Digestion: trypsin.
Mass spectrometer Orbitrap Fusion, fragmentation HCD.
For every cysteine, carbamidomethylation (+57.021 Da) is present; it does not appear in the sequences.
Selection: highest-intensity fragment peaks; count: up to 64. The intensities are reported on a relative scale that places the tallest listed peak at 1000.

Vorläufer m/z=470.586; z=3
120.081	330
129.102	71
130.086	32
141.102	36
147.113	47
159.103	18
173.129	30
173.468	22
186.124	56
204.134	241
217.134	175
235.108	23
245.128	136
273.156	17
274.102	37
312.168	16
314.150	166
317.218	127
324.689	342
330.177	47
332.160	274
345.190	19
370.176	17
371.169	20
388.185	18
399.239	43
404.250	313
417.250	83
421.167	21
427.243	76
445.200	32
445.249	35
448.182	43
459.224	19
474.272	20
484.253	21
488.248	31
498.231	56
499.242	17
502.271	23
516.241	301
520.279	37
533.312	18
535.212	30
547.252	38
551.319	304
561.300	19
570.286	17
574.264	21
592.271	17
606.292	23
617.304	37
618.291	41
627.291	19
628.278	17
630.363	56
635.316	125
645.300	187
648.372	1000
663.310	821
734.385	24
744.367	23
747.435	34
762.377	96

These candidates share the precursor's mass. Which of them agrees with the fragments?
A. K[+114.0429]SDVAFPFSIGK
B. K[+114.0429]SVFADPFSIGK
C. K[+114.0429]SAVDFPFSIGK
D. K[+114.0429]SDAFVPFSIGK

(D)
b and y ions matched: 10 for A, 9 for B, 9 for C and 14 for D.

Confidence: 99%
Peak annotations: 648.372 [y6], 663.310 [b5], 324.689 [y6^2], 120.081 [F immonium], 404.250 [y4], 551.319 [y5], 516.241 [b4], 332.160 [b5^2], 204.134 [y2], 645.300 [b5-H2O], 217.134 [internal PF-CO], 245.128 [internal PF], 317.218 [y3], 635.316 [a5], 762.377 [b6], 129.102 [y1-H2O], 186.124 [y2-H2O], 630.363 [y6-H2O], 498.231 [b4-H2O], 330.177 [b2], 147.113 [y1], 274.102 [internal SDA], 747.435 [y7], 130.086 [y1-NH3], 445.200 [b3], 488.248 [a4], 734.385 [a6], 744.367 [b6-H2O], 235.108 [internal FS], 474.272 [y9-H2O^2], 533.312 [y5-H2O], 312.168 [b2-H2O]